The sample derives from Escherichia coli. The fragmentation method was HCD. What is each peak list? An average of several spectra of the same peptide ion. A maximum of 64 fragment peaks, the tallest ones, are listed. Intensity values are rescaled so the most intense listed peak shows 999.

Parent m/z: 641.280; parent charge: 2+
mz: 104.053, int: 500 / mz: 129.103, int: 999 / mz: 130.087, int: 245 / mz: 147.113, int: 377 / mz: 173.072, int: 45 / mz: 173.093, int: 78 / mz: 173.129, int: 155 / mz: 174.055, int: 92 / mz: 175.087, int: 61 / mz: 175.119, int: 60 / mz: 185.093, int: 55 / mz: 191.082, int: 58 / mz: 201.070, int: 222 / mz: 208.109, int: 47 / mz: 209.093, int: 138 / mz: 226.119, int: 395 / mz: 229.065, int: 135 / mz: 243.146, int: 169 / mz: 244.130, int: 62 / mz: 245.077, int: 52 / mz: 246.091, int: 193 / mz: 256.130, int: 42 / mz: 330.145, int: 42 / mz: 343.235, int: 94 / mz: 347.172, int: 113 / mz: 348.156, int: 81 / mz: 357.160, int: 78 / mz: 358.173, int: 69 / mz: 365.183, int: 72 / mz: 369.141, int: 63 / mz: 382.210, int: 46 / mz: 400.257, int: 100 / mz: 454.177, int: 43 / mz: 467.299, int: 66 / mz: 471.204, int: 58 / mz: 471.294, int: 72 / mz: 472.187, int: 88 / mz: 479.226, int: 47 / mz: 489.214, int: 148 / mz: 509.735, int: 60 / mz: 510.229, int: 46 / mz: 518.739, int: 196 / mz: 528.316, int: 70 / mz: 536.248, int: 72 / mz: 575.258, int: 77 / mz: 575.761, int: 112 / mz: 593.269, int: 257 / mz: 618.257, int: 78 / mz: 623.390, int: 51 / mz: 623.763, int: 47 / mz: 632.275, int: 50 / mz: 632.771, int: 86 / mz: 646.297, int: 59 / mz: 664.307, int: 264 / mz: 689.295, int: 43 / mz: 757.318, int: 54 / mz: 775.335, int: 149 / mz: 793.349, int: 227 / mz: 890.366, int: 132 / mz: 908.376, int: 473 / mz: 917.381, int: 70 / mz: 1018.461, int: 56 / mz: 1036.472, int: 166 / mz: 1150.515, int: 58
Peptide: MNKDEAGGNW[Dioxidation]K
Estimated confidence: 0.99
Elemental formula: C52H80N16O20S
Calculated monoisotopic mass: 1280.5455 Da
Intensity explained: 72%
Bond coverage: 10 of 10
Source protein: UPF0337 protein YjbJ (yjbJ, P68206)
Protein positions: 1-11
Taxon: Escherichia coli
Residues the ladder does not order: none
Ion assignments:
mz: 104.053, int: 500 [immonium M] / mz: 129.103, int: 999 [y1-18] / mz: 130.087, int: 245 [y1-17] / mz: 147.113, int: 377 [y1] / mz: 173.072, int: 45 [?] / mz: 173.093, int: 78 [?] / mz: 173.129, int: 155 [?] / mz: 174.055, int: 92 [?] / mz: 175.087, int: 61 [?] / mz: 175.119, int: 60 [?] / mz: 185.093, int: 55 [?] / mz: 191.082, int: 58 [?] / mz: 201.070, int: 222 [?] / mz: 208.109, int: 47 [?] / mz: 209.093, int: 138 [?] / mz: 226.119, int: 395 [?] / mz: 229.065, int: 135 [b2-17] / mz: 243.146, int: 169 [int NK] / mz: 244.130, int: 62 [int KD] / mz: 245.077, int: 52 [int DE] / mz: 246.091, int: 193 [b2] / mz: 256.130, int: 42 [?] / mz: 330.145, int: 42 [?] / mz: 343.235, int: 94 [?] / mz: 347.172, int: 113 [y2-18] / mz: 348.156, int: 81 [y2-17] / mz: 357.160, int: 78 [b3-17] / mz: 358.173, int: 69 [int NKD] / mz: 365.183, int: 72 [y2] / mz: 369.141, int: 63 [?] / mz: 382.210, int: 46 [?] / mz: 400.257, int: 100 [?] / mz: 454.177, int: 43 [?] / mz: 467.299, int: 66 [?] / mz: 471.204, int: 58 [b4-18] / mz: 471.294, int: 72 [?] / mz: 472.187, int: 88 [b4-17] / mz: 479.226, int: 47 [y3] / mz: 489.214, int: 148 [b4] / mz: 509.735, int: 60 [y9-18(2+)] / mz: 510.229, int: 46 [y9-17(2+)] / mz: 518.739, int: 196 [y9(2+)] / mz: 528.316, int: 70 [?] / mz: 536.248, int: 72 [y4] / mz: 575.258, int: 77 [?] / mz: 575.761, int: 112 [y10(2+)] / mz: 593.269, int: 257 [y5] / mz: 618.257, int: 78 [b5] / mz: 623.390, int: 51 [?] / mz: 623.763, int: 47 [?] / mz: 632.275, int: 50 [precursor-18(2+)] / mz: 632.771, int: 86 [precursor-17(2+)] / mz: 646.297, int: 59 [?] / mz: 664.307, int: 264 [y6] / mz: 689.295, int: 43 [b6] / mz: 757.318, int: 54 [?] / mz: 775.335, int: 149 [y7-18] / mz: 793.349, int: 227 [y7] / mz: 890.366, int: 132 [y8-18] / mz: 908.376, int: 473 [y8] / mz: 917.381, int: 70 [b9] / mz: 1018.461, int: 56 [y9-18] / mz: 1036.472, int: 166 [y9] / mz: 1150.515, int: 58 [y10]